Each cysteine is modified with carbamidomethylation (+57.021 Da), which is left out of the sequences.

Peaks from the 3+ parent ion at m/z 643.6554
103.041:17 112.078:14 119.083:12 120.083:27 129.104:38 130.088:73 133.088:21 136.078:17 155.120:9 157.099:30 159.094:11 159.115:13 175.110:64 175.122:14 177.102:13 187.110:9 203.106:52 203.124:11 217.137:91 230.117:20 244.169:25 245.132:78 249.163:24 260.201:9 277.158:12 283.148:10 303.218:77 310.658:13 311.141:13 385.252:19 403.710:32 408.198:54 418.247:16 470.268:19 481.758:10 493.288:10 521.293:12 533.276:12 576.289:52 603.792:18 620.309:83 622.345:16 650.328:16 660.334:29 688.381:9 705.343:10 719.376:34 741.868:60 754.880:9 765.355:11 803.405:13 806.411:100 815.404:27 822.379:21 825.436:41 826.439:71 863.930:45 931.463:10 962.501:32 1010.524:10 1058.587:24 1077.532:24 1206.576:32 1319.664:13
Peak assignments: 120.083 -> imm(F); 129.104 -> internal GV-28; 136.078 -> imm(Y); 157.099 -> internal GV; 159.115 -> internal VS-28; 175.110 -> a2; 175.122 -> y1; 187.110 -> internal VS; 203.106 -> b2; 217.137 -> internal PF-28; 245.132 -> internal PF; 249.163 -> internal YI-28; 277.158 -> internal YI; 283.148 -> internal FY-28; 303.218 -> y2; 310.658 -> y5^2+; 311.141 -> internal FY; 403.710 -> y7^2+; 408.198 -> internal PFY; 418.247 -> y3; 481.758 -> y9^2+; 533.276 -> y4; 576.289 -> y15^3+; 603.792 -> y11^2+; 620.309 -> y5; 650.328 -> internal PFYIE; 660.334 -> y12^2+; 719.376 -> y6; 741.868 -> y13^2+; 765.355 -> internal PFYIED; 806.411 -> y7; 815.404 -> y14^2+; 863.930 -> y15^2+; 962.501 -> y9; 1077.532 -> y10; 1206.576 -> y11; 1319.664 -> y12
Top hit: TTPFYIEDGVSVSDDKR, 0.99
Mods: none
Precursor error: +14.5 ppm
Share of listed intensity explained: 71%
Backbone bonds with an ion: 14 of 16
Protein match: Aspartate--tRNA ligase (aspS, A0AAW8RAH5)
Protein positions: 110-126
Protein's organism: Carnobacterium divergens
Neutral mass: 1927.944 Da
Residues whose order the peaks leave open: G9-V10

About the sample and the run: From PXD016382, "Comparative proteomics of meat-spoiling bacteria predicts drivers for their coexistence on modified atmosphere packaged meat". Recorded for this sample: material: bacterial cells; medium: meat simulation medium; time: exponential growth phase. Digestion: trypsin. MS/MS on Q Exactive HF-X, fragmentation by HCD.